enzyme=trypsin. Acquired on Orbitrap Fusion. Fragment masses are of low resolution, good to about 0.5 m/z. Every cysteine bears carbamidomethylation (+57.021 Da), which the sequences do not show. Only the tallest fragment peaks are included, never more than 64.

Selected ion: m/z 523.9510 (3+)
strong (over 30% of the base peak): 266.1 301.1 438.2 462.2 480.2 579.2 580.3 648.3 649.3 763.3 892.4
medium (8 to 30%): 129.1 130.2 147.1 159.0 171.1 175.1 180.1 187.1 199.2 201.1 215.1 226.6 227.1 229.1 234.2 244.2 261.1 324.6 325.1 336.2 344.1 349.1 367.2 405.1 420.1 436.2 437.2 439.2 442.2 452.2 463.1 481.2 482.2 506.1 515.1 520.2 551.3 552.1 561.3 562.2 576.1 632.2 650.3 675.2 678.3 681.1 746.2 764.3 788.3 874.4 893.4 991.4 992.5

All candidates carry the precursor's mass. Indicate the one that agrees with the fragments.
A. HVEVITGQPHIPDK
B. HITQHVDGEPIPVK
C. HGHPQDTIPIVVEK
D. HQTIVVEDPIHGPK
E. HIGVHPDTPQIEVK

Chosen: D (HQTIVVEDPIHGPK).

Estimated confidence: 99%
Assignments:
ion	m/z
y1	147.1
y2-NH3	227.1
y2	244.2
b2	266.1
y3	301.1
y6++	324.6
b3-H2O	349.1
b3	367.2
y4	438.2
y4 isotope	439.2
a4	452.2
b8++ or b4-H2O	462.2
b4	480.2
b4 isotope	481.2
y5	551.3
b5-H2O	561.3
b5	579.2
b5 isotope	580.3
y6	648.3
y6 isotope	649.3
b6	678.3
y7	763.3
y7 isotope	764.3
y8	892.4
y8 isotope	893.4
y9	991.4
y9 isotope	992.5